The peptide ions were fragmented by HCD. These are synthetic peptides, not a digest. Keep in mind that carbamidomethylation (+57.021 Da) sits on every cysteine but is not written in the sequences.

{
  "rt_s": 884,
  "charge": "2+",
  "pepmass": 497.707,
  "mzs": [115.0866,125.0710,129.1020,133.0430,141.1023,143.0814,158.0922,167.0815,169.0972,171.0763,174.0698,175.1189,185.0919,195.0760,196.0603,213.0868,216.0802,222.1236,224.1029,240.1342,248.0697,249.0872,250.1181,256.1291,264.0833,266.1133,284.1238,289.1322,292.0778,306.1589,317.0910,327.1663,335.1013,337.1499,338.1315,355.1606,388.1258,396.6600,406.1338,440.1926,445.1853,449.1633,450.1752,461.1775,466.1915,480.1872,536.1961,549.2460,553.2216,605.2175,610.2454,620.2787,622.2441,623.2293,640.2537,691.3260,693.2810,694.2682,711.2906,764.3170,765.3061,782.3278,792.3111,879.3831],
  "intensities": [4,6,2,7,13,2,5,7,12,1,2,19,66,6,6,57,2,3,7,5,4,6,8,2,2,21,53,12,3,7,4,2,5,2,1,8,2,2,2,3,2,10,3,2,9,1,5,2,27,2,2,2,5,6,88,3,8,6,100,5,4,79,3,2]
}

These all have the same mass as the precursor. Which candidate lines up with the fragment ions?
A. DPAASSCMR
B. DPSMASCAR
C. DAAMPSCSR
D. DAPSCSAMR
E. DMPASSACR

Result: A, DPAASSCMR. Matches (b and y ions) = 12 for A, 5 for B, 3 for C, 6 for D and 3 for E.

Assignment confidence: 99%
Peak annotations:
int(AA-CO)	115.0866
immonium C(cam)	133.0430
int(PA-CO)	141.1023
int(AA)	143.0814
y1-NH3	158.0922
int(PA)	169.0972
y1	175.1189
a2	185.0919
b2-H2O	195.0760
b2	213.0868
int(PAA)	240.1342
int(SC)	248.0697
a3	256.1291
int(CM-CO)	264.0833
b3-H2O	266.1133
b3	284.1238
y2-NH3	289.1322
int(CM)	292.0778
y2	306.1589
int(SSC-H2O)	317.0910
a4	327.1663
int(SSC)	335.1013
b4-H2O	337.1499
b4	355.1606
y8++	440.1926
y3-NH3	449.1633
y3	466.1915
y4-NH3	536.1961
y4	553.2216
y5-H2O	622.2441
y5-NH3	623.2293
y5	640.2537
y6-H2O	693.2810
y6-NH3	694.2682
y6	711.2906
y7-H2O	764.3170
y7-NH3	765.3061
y7	782.3278
y8	879.3831